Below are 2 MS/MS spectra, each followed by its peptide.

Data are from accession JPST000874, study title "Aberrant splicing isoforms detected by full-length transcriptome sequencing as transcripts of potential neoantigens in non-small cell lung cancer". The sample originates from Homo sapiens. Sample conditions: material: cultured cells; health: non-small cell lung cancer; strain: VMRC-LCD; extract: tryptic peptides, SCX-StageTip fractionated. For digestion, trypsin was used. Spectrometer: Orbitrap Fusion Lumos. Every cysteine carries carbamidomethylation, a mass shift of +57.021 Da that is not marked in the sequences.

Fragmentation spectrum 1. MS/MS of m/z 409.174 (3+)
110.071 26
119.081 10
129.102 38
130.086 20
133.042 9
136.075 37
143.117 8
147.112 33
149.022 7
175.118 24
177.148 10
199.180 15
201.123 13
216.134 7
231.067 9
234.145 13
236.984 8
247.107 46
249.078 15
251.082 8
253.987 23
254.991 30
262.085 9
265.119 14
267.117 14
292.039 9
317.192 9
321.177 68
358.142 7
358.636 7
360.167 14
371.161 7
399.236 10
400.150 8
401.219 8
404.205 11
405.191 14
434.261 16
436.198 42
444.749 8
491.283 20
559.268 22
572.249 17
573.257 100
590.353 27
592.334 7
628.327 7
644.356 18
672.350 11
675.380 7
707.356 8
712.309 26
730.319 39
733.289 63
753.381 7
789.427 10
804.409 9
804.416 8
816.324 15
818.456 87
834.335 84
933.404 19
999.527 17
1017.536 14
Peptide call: EYVTCHTCR
Match confidence: confident
Bonds covered: 6 of 8
Measured neutral mass: 1224.500 Da
Residues whose order the peaks leave open: E1-Y2, T7-C8
Assigned peaks:
110.071 26 imm(H)
119.081 10 unknown
129.102 38 unknown
130.086 20 unknown
133.042 9 imm(C(cam))
136.075 37 imm(Y)
143.117 8 unknown
147.112 33 unknown
149.022 7 unknown
175.118 24 y1
177.148 10 unknown
199.180 15 unknown
201.123 13 unknown
216.134 7 unknown
231.067 9 unknown
234.145 13 unknown
236.984 8 unknown
247.107 46 unknown
249.078 15 unknown
251.082 8 unknown
253.987 23 unknown
254.991 30 unknown
262.085 9 unknown
265.119 14 a2
267.117 14 unknown
292.039 9 unknown
317.192 9 unknown
321.177 68 unknown
358.142 7 y5-18^2
358.636 7 y5-17^2
360.167 14 unknown
371.161 7 unknown
399.236 10 unknown
400.150 8 unknown
401.219 8 unknown
404.205 11 unknown
405.191 14 unknown
434.261 16 unknown
436.198 42 y3
444.749 8 unknown
491.283 20 unknown
559.268 22 unknown
572.249 17 unknown
573.257 100 y4
590.353 27 unknown
592.334 7 unknown
628.327 7 unknown
644.356 18 unknown
672.350 11 unknown
675.380 7 unknown
707.356 8 unknown
712.309 26 unknown
730.319 39 unknown
733.289 63 y5
753.381 7 unknown
789.427 10 unknown
804.409 9 unknown
804.416 8 unknown
816.324 15 y6-18
818.456 87 unknown
834.335 84 y6
933.404 19 y7
999.527 17 unknown
1017.536 14 unknown

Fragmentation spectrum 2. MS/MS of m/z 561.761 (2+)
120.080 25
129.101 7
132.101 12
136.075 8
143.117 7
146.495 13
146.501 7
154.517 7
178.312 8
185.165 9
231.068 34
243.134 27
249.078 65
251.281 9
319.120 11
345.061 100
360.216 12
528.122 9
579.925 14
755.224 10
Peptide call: EISCWSVEL
Match confidence: probable
Bonds covered: 3 of 8
Measured neutral mass: 1121.507 Da
Residues whose order the peaks leave open: E1-I2, S3-S6, V7-E8
Assigned peaks:
120.080 25 unknown
129.101 7 unknown
132.101 12 y1
136.075 8 unknown
143.117 7 unknown
146.495 13 unknown
146.501 7 unknown
154.517 7 unknown
178.312 8 unknown
185.165 9 unknown
231.068 34 unknown
243.134 27 b2
249.078 65 unknown
251.281 9 unknown
319.120 11 unknown
345.061 100 unknown
360.216 12 y3
528.122 9 unknown
579.925 14 unknown
755.224 10 unknown